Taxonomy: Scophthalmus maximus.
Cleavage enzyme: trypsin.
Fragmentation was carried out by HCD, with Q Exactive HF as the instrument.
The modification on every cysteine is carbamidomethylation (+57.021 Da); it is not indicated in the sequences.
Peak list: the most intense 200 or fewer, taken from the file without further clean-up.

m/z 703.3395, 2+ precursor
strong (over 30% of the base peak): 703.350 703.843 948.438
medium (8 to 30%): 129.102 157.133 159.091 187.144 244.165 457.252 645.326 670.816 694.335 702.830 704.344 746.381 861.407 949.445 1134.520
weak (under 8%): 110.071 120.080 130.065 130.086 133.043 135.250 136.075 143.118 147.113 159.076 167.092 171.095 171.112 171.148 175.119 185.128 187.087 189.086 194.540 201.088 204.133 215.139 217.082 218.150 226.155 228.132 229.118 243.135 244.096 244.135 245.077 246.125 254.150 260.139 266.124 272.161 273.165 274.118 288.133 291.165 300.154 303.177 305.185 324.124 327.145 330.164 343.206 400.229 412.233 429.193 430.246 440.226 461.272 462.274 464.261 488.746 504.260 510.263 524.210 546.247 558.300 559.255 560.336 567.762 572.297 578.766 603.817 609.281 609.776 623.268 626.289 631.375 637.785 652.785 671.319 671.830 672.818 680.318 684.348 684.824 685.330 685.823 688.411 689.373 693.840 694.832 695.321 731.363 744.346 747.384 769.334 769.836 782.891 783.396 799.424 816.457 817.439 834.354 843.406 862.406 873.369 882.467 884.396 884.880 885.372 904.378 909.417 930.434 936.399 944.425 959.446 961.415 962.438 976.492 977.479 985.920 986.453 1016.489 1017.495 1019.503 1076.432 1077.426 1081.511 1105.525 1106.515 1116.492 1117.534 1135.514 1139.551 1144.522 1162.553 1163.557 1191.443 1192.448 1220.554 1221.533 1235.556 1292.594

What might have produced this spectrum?
* LGTWSDTSTGGPAR	99%

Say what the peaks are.
* 143.118 = a2
* 159.076 = int GT
* 159.091 = imm(W)
* 171.112 = b2
* 175.119 = y1
* 189.086 = int TS
* 217.082 = int DT
* 244.165 = a3
* 246.125 = int WS-CO
* 254.150 = b3-H2O
* 260.139 = int TW-CO
* 272.161 = b3
* 273.165 = b3 isotope
* 274.118 = int WS
* 288.133 = int TW
* 343.206 = y3
* 400.229 = y4
* 440.226 = b4-H2O
* 457.252 = y5
* 558.300 = y6
* 559.255 = y11-NH3(2+)
* 567.762 = y11(2+)
* 609.281 = y12-H2O(2+)
* 637.785 = y13-H2O(2+)
* 645.326 = y7
* 694.335 = p-H2O(2+)
* 694.832 = p-H2O(2+) isotope
* 746.381 = y8
* 747.384 = y8 isotope
* 843.406 = y9-H2O
* 861.407 = y9
* 862.406 = y9 isotope
* 930.434 = y10-H2O
* 948.438 = y10
* 949.445 = y10 isotope
* 1116.492 = y11-H2O
* 1134.520 = y11
* 1135.514 = y11 isotope
* 1235.556 = y12
* 1292.594 = y13

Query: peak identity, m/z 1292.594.
Ion y13 is the peak at m/z 1292.594: the last 13 residues (GTWSDTSTGGPAR), charge 1+.

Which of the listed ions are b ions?
b2 and b3.